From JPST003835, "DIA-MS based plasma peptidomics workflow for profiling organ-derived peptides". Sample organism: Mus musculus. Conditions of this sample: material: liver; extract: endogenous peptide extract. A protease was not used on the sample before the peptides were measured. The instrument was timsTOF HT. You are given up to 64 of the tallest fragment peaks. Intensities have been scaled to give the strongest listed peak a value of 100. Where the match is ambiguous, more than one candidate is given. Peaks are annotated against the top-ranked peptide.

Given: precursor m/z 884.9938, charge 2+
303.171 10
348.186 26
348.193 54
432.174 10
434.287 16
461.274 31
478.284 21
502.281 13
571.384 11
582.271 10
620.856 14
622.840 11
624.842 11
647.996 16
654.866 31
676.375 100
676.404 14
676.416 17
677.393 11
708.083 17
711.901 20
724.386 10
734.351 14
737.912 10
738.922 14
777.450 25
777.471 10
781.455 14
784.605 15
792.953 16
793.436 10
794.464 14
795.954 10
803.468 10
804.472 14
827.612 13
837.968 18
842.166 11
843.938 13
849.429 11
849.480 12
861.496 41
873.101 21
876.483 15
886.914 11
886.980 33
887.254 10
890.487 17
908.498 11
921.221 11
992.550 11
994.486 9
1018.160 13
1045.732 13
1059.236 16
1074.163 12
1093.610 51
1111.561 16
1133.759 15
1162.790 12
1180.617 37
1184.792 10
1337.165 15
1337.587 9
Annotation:
ion	m/z
y5	676.375
y6 +K	804.472
y7 +G	861.496
y8 +M	992.550
y10 +ST	1180.617
y11^2+ +K	654.866
y14^2+ +LYI	849.480
b3 +ALY	348.193
b4 +I	461.274
b6 +KS	676.404
b7 +T	777.450
b8 +M	908.498
b10 +GK	1093.610
b13^2+ +PQR	737.912
b14^2+ +L	794.464
b8-H2O	890.487
parent-NH3^2+	876.483
Proposed sequence: ALYIKSTMGKPQRLY
Confidence: confident, 99%
Molecular formula: C81H133N21O21S
Calculated monoisotopic mass: 1767.9706 Da
Mass error: +1.4 ppm
Matched intensity: 43%
Backbone bonds with an ion: 11 of 14
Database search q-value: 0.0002
Protein: Large ribosomal subunit protein uL1 (Rpl10a, P53026)
Organism: Mus musculus
Residues whose order the peaks leave open: L2-Y3, P11-R13